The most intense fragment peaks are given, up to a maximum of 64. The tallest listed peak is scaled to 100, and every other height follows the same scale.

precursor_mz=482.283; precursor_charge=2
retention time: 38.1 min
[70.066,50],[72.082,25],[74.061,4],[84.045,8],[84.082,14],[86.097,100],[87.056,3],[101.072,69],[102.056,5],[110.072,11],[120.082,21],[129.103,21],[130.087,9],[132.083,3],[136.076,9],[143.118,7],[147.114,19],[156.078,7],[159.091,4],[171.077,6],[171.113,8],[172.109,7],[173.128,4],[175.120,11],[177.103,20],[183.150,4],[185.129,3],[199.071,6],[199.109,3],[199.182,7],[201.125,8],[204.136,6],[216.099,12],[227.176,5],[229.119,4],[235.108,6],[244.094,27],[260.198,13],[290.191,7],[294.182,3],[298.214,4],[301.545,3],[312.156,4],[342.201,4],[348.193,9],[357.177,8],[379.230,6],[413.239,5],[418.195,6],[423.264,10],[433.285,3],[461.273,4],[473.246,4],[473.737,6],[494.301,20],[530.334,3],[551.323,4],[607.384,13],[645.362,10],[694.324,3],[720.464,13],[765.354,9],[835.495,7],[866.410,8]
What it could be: {"QVELLAYK": 0.95}
Mods: none
Monoisotopic mass: 962.5437 Da
Matched intensity: 48%
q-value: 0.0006
Protein: Pericentrin (PCNT, O95613)
Residues: 2563-2570
Organism: Homo sapiens
Precursor neutral mass: 962.551 Da
Annotated peaks: imm V at 72.082 | imm E-H2O at 84.045 | imm K-NH3 at 84.082 | imm L/I at 86.097 | a1 at 101.072 | imm E at 102.056 | y1-H2O at 129.103 | y1-NH3 at 130.087 | imm Y at 136.076 | y1 at 147.114 | internal-LLA at 298.214 | internal-VEL at 342.201 | internal-LAY at 348.193 | b3 at 357.177 | y4 at 494.301 | y5 at 607.384 | y7 at 835.495

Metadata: The sample material stems from Homo sapiens. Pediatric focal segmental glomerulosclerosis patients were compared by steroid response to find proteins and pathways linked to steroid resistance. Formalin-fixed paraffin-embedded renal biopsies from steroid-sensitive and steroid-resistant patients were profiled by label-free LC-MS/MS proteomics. The sample: material: kidney biopsy, formalin-fixed paraffin-embedded; clinical group: focal segmental glomerulosclerosis (children). Peptides were produced with trypsin as the protease. Spectra were recorded on Q Exactive HF using HCD fragmentation.